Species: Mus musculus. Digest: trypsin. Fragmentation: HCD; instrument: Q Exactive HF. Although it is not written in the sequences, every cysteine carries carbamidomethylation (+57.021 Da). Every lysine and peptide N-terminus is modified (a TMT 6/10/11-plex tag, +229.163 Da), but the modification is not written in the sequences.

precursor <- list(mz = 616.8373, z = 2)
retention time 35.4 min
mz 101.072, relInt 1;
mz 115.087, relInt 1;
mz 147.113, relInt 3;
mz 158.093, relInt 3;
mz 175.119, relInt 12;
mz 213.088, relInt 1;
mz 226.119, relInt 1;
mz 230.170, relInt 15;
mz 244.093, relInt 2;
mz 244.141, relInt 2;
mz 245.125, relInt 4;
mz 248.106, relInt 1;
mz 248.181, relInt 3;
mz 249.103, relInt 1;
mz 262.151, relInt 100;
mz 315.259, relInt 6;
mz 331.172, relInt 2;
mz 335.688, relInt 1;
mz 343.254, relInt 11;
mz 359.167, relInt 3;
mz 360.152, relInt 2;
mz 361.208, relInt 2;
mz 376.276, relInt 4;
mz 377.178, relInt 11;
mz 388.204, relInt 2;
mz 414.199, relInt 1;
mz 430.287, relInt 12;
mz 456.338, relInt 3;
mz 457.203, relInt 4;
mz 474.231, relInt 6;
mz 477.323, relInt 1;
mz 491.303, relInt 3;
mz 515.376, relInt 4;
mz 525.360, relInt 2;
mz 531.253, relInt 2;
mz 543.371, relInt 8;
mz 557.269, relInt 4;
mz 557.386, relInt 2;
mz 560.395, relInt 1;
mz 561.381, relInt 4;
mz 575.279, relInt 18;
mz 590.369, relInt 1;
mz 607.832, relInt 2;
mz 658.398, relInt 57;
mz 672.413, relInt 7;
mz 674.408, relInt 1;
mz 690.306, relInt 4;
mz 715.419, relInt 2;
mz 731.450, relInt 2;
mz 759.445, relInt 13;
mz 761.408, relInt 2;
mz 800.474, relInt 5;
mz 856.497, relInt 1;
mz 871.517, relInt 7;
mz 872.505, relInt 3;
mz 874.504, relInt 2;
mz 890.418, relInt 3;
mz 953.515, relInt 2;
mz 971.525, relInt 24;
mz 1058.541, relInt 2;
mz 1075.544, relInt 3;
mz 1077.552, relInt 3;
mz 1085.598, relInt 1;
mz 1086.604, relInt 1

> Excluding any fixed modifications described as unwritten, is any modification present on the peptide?
Modified: yes (deamidation on N4 and deamidation on N7).

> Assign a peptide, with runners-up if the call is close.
{"LSIN(+0.98)TPN(+0.98)SR": "99%"}

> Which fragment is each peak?
* 158.093 = y1-NH3+
* 175.119 = y1+
* 213.088 = int. PN(+0.98)
* 230.170 = whole tag
* 244.141 = y2-H2O+
* 245.125 = y2-NH3+
* 262.151 = y2+
* 315.259 = a1+
* 343.254 = b1+
* 359.167 = y3-H2O+
* 360.152 = y3-NH3+
* 377.178 = y3+
* 430.287 = b2+
* 457.203 = y4-NH3+
* 474.231 = y4+
* 515.376 = a3+
* 525.360 = b3-H2O+
* 543.371 = b3+
* 557.269 = y5-H2O+
* 575.279 = y5+
* 607.832 = parent-H2O++
* 658.398 = b4+
* 690.306 = y6+
* 731.450 = a5+
* 759.445 = b5+
* 856.497 = b6+
* 890.418 = y8+
* 953.515 = b7-H2O+
* 971.525 = b7+

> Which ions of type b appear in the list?
b1, b2, b3, b4, b5, b6 and b7.

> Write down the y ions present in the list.
y1, y2, y3, y4, y5, y6 and y8.

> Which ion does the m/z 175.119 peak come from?
At m/z 175.119 the ion is y1+, which denotes the last residue (R), charge 1+.